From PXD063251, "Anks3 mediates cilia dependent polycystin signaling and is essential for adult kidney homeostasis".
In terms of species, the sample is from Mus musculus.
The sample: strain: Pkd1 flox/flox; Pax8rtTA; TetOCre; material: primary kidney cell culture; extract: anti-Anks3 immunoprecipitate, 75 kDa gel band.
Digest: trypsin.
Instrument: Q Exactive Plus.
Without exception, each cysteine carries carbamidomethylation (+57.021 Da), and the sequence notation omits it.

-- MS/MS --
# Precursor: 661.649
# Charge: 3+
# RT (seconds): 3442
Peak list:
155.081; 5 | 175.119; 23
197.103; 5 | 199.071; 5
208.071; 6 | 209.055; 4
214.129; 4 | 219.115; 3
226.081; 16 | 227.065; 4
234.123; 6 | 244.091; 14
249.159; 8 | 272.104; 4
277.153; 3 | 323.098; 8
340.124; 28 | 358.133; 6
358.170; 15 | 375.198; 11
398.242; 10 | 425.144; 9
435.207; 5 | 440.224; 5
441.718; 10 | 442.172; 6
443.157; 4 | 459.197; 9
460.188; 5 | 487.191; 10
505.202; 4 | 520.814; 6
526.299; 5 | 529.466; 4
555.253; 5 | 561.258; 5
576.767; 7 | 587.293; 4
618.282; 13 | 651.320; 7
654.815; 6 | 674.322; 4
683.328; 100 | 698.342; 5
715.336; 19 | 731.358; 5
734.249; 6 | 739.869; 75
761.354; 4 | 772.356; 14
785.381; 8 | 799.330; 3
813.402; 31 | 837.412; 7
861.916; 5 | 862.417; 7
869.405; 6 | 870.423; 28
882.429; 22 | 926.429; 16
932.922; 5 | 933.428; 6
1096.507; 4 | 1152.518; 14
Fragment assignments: 175.119 -> y1, 375.198 -> y3, 561.258 -> y5, 715.336 -> y7, 358.170 -> y7²⁺, 772.356 -> y8, 869.405 -> y9, 435.207 -> y9²⁺, 926.429 -> y10, 1152.518 -> y12, 576.767 -> y12²⁺, 654.815 -> y13²⁺, 739.869 -> y15²⁺, 813.402 -> y16²⁺, 870.423 -> y17²⁺, 244.091 -> b2, 358.133 -> b3, 505.202 -> b4, 618.282 -> b5, 683.328 -> b13²⁺, 861.916 -> y17-NH3²⁺, 226.081 -> b2-H2O, 227.065 -> b2-NH3, 340.124 -> b3-H2O, 487.191 -> b4-H2O, 1096.507 -> b10-H2O, 674.322 -> b13-H2O²⁺, 155.081 -> int. GP, 214.129 -> int. GR, 440.224 -> int. GRPE, 862.417 -> y17-NH3²⁺+i
Ranking:
1) ENNFIGRPEGPGPGGEAER (confident)
PTMs: none
Formula: C83H127N27O30
Theoretical neutral mass: 1981.9242 Da
Matched intensity: 71%
Order taken from the database: E1-N2, P8-E9, G15-E16, A17-E18